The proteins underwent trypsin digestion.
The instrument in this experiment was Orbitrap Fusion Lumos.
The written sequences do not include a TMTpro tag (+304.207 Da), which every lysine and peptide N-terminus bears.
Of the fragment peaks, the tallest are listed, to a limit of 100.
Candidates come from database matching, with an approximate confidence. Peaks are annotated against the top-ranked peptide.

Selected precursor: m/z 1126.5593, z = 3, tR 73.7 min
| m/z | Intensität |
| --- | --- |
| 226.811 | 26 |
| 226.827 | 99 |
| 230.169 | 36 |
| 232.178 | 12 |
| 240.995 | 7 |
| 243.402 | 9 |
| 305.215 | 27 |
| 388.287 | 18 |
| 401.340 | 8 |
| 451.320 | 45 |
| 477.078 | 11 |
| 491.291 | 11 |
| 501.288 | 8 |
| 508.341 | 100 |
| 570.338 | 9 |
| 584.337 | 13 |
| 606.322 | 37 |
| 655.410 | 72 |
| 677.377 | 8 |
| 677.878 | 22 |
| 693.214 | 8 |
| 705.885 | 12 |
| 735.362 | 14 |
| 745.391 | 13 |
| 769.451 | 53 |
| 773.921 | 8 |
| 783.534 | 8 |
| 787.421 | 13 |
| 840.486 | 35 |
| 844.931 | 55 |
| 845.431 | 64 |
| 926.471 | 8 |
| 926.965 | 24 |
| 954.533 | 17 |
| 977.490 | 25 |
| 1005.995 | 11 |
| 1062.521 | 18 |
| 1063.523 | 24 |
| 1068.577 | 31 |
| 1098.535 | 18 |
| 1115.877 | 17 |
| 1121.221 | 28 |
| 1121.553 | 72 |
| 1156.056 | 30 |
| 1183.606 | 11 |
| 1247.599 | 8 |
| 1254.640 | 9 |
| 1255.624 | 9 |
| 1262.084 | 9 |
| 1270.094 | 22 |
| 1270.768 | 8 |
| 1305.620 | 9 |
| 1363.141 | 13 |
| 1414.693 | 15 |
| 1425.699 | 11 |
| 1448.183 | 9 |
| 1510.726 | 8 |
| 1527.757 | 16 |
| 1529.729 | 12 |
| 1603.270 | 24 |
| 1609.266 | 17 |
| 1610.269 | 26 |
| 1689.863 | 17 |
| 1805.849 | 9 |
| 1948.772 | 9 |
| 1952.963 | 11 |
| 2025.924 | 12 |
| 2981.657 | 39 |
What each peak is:
451.320 y1 +K
508.341 y2 +G
655.410 y3 +F
769.451 y4 +N
840.486 y5 +A
954.533 y6 +N
1068.577 y7 +N
1183.606 y8 +D
1254.640 y9 +A
1425.699 y11 +GN
491.291 b1 +W
606.322 b2 +D
735.362 b3 +E
584.337 b4 2+ +K
677.377 b5 2+ +W
705.885 b6 2+ +G
787.421 b7 2+ +Y
844.931 b8 2+ +D
926.471 b9 2+ +Y
1952.963 b10 +T
1062.521 b12 2+ +GN
305.215 whole tag
845.431 b8 2+ 13C
Shortlist:
  WDEKWGYDYTGNADNNANFGK 99%
Theoretical neutral mass: 3376.6571 Da | Precursor error: -0.3 ppm | Share of listed intensity explained: 44% | Cleavages seen: 19 of 20 | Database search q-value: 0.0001 | Neutral mass: 3376.656 Da